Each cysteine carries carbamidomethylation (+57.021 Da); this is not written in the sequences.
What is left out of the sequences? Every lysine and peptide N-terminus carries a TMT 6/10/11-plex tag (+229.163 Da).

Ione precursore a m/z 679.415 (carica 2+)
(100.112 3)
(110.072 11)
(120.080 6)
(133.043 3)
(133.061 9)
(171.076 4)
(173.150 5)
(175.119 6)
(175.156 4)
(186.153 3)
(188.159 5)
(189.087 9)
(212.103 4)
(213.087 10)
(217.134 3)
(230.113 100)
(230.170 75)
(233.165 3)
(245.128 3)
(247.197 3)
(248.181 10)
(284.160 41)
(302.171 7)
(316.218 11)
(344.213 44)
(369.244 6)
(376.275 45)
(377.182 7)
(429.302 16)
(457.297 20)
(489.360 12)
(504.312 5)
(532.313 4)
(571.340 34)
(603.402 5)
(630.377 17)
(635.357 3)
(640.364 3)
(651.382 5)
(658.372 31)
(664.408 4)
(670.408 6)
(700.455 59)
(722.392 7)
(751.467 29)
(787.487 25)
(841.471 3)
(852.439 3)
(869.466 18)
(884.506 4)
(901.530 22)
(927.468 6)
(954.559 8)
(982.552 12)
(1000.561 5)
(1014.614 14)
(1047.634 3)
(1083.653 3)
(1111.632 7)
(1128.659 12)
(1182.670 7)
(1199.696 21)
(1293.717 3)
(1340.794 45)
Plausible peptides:
  NLNSPNIK, probability 99%
Modified residues: only the fixed ones
Formula: C54[13C]8H106N14[15N]2O17
Calculated monoisotopic mass: 1356.8131 Da
Explained intensity: 53%
Backbone bonds with an ion: 7 of 7
Protein match: Metal homeostasis protein (ACR79_08440, A0A0D1HL31)
Position in protein: 11-18
Organism: Staphylococcus aureus
Labelled peaks:
(100.112 3) ?
(110.072 11) ?
(120.080 6) ?
(133.043 3) ?
(133.061 9) ?
(171.076 4) ?
(173.150 5) ?
(175.119 6) ?
(175.156 4) ?
(186.153 3) ?
(188.159 5) ?
(189.087 9) ?
(212.103 4) PN internal
(213.087 10) ?
(217.134 3) ?
(230.113 100) ?
(230.170 75) cleaved tag
(233.165 3) ?
(245.128 3) ?
(247.197 3) ?
(248.181 10) ?
(284.160 41) ?
(302.171 7) ?
(316.218 11) a(1)
(344.213 44) b(1)
(369.244 6) ?
(376.275 45) y(1)
(377.182 7) ?
(429.302 16) a(2)
(457.297 20) b(2)
(489.360 12) y(2)
(504.312 5) ?
(532.313 4) ?
(571.340 34) b(3)
(603.402 5) y(3)
(630.377 17) a(4)
(635.357 3) ?
(640.364 3) b(4)-H2O
(651.382 5) ?
(658.372 31) b(4)
(664.408 4) ?
(670.408 6) precursor-H2O^2
(700.455 59) y(4)
(722.392 7) ?
(751.467 29) ?
(787.487 25) y(5)
(841.471 3) a(6)
(852.439 3) b(6)-NH3
(869.466 18) b(6)
(884.506 4) y(6)-NH3
(901.530 22) y(6)
(927.468 6) ?
(954.559 8) a(7)
(982.552 12) b(7)
(1000.561 5) ?
(1014.614 14) y(7)
(1047.634 3) ?
(1083.653 3) ?
(1111.632 7) ?
(1128.659 12) ?
(1182.670 7) ?
(1199.696 21) ?
(1293.717 3) ?
(1340.794 45) ?

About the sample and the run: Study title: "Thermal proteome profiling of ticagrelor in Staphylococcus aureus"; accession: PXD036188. The sample was taken from Staphylococcus aureus. Peptides were produced with trypsin as the protease. The mass spectrometer used for acquisition was Q Exactive.